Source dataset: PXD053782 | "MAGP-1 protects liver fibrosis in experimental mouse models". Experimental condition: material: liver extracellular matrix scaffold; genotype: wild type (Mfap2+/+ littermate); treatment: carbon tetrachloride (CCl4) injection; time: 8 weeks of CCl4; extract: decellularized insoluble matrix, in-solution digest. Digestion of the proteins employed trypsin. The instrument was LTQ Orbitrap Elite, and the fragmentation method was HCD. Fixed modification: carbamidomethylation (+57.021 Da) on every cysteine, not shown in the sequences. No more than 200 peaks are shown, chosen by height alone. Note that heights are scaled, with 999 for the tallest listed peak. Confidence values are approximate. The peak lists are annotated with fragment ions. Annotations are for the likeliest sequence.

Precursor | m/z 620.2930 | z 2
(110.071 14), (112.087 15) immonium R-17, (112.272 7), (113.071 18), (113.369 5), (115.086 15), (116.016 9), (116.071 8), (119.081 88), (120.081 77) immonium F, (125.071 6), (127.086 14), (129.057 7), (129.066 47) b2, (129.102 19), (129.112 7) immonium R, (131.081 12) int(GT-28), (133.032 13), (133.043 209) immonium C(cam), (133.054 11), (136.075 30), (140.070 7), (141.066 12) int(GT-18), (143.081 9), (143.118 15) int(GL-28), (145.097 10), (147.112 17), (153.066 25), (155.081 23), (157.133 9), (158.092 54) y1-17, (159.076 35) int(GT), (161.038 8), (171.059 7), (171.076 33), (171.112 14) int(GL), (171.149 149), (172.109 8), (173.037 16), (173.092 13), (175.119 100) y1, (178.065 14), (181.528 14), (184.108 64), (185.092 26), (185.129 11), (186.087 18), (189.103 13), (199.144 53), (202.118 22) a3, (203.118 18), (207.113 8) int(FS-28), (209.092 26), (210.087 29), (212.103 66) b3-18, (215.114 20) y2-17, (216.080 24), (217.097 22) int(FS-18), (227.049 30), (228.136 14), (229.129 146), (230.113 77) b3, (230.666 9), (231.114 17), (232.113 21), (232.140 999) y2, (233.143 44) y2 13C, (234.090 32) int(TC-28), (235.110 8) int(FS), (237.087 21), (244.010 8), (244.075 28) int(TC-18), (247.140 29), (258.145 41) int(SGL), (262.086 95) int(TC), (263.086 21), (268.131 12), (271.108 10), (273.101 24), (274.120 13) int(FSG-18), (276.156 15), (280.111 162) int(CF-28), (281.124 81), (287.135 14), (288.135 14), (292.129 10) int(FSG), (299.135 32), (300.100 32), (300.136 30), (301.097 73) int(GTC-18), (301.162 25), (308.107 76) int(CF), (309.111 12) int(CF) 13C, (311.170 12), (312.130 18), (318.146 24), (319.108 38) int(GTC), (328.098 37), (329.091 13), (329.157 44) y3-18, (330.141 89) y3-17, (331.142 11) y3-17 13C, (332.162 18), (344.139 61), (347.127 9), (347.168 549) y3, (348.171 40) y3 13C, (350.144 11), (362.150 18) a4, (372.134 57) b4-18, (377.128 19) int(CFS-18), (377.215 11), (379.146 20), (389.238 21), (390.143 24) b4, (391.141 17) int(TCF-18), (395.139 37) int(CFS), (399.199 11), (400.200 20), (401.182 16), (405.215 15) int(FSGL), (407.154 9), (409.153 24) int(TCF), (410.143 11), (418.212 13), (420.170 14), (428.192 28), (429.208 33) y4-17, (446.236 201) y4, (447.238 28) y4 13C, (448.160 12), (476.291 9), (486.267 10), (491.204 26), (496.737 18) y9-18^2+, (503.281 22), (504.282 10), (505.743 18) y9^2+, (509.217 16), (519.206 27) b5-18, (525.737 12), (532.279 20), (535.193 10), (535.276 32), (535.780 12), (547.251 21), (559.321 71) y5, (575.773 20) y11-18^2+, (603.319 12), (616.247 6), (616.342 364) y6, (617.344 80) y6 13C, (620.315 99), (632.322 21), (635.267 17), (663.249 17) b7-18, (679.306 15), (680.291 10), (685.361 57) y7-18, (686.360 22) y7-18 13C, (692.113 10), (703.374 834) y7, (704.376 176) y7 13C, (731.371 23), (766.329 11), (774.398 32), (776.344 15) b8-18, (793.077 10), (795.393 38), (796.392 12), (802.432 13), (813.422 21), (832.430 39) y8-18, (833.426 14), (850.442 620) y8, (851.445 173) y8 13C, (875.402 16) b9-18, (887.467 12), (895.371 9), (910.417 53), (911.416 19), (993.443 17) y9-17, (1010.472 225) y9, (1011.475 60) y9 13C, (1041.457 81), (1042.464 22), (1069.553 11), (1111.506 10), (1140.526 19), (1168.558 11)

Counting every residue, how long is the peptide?
12 residues.

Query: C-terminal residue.
R = arginine.

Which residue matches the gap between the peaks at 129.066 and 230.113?
The spacing comes out at 101.047. That corresponds to threonine (T), residue mass 101.048.

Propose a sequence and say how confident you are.
AGTCFSGLVN(deam)GR (secure)

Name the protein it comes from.
Fibrillin-2 (Fbn2, Q61555), residues 363 to 374.

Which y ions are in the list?
y1, y2, y3, y4, y5, y6, y7, y8 and y9.

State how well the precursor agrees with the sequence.
The deviation from the calculated m/z of 620.2930 is +0.1 ppm.